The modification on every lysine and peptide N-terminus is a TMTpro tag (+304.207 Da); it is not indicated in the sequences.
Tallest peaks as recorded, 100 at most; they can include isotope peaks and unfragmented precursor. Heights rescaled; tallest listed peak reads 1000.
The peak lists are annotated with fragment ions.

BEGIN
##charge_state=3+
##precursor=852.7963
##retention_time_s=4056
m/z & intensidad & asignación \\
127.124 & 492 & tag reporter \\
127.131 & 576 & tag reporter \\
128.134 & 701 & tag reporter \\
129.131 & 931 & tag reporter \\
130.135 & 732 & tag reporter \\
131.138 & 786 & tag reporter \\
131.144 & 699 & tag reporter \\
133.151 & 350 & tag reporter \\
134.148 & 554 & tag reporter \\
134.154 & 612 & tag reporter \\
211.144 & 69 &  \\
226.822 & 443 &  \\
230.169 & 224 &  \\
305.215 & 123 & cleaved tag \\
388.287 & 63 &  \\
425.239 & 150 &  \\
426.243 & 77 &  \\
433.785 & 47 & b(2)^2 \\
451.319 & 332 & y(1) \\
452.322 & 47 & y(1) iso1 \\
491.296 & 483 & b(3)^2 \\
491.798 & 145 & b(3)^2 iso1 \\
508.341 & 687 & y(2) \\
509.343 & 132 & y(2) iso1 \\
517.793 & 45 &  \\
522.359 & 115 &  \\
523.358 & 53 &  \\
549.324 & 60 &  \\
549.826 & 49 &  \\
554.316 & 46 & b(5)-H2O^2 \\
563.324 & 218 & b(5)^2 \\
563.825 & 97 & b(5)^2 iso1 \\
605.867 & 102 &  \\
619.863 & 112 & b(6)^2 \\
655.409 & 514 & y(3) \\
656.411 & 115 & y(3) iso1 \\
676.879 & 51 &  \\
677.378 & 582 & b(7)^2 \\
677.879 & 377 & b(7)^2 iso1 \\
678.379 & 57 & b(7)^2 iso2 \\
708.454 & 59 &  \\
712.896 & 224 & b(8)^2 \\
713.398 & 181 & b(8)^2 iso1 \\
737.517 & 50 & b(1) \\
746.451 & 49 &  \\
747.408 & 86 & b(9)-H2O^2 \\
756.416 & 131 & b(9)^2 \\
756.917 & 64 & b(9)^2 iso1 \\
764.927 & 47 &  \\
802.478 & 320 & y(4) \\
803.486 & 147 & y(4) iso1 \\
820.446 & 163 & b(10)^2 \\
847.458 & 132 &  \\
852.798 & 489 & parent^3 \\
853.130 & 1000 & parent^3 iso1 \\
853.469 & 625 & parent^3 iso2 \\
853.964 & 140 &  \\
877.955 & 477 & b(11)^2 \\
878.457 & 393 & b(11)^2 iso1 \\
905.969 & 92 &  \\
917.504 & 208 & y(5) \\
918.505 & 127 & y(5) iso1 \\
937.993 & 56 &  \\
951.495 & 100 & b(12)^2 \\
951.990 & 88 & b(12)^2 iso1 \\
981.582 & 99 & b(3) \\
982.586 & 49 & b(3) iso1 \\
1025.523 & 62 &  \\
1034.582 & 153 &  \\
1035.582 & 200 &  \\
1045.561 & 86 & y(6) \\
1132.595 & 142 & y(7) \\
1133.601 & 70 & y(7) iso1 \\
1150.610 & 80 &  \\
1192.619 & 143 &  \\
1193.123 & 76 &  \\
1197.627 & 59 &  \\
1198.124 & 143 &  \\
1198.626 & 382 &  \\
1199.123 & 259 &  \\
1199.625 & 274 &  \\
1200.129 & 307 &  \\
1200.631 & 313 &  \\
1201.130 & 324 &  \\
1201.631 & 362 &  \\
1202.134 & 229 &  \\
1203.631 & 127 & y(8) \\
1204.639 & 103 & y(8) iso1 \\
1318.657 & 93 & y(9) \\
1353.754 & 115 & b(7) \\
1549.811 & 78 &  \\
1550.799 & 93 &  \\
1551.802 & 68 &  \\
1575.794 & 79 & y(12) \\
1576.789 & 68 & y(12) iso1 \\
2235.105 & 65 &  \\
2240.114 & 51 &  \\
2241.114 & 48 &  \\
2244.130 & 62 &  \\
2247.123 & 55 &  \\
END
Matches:
- KEDGSIDASQDFFGK 99%
Molecular formula: C95[13C]21H181N21[15N]6O36
Explained intensity: 73%
Bonds covered: 13 of 14
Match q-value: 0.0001
From protein: Asparagine--tRNA ligase (asnS, Q6MP15)
Position in protein: 238-252
Observed mass: 2555.367 Da
Order not shown by the fragments: G4-S5

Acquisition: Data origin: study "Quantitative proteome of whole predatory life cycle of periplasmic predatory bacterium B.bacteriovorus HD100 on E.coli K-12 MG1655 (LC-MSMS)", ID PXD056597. The material is from Bdellovibrio bacteriovorus HD100. Conditions of this sample: strain: HD100 and K-12 MG1655; material: cell pellet; genotype: wild type; medium: Ca/HEPES buffer. The proteins were cleaved with trypsin. The peptides were measured on Orbitrap Fusion Lumos.